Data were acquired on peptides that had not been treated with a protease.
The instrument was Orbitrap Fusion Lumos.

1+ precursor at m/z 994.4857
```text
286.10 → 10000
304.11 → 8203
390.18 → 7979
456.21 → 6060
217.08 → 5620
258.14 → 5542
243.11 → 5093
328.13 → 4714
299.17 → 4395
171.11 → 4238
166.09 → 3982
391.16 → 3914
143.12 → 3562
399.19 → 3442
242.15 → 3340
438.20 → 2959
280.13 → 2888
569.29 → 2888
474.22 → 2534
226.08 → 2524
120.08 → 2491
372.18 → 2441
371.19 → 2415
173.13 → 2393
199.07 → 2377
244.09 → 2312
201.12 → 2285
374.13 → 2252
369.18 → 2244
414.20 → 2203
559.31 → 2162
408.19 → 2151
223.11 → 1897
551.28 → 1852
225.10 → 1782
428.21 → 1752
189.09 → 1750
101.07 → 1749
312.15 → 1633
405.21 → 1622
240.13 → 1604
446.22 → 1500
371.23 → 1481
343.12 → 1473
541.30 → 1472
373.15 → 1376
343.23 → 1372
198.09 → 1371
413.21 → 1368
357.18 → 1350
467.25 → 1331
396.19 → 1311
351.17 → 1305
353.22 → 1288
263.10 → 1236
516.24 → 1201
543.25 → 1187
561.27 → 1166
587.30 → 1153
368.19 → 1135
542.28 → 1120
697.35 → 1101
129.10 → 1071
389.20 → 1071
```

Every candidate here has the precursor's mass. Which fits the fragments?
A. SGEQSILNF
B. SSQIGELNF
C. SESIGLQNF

SESIGLQNF, labeled C.

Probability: 99%
Ion assignments: y(1)+ 166.09, y(2)+ 280.13, y(3)+ 408.19, b(2)+ 217.08, b(3)+ 304.11, b(5)+ 474.22, b(6)+ 587.30, y(3)-H2O+ 390.18, y(5)-NH3+ 561.27, b(4)-H2O+ 399.19, b(5)-H2O+ 456.21, b(6)-H2O+ 569.29, b(7)-H2O+ 697.35, a(2)+ 189.09, a(5)+ 446.22, a(6)+ 559.31, SIG-H2O internal 240.13, SIG internal 258.14, GLQ internal 299.17, SIGL internal 371.23, GLQN internal 413.21, imm(Q) 101.07, imm(F) 120.08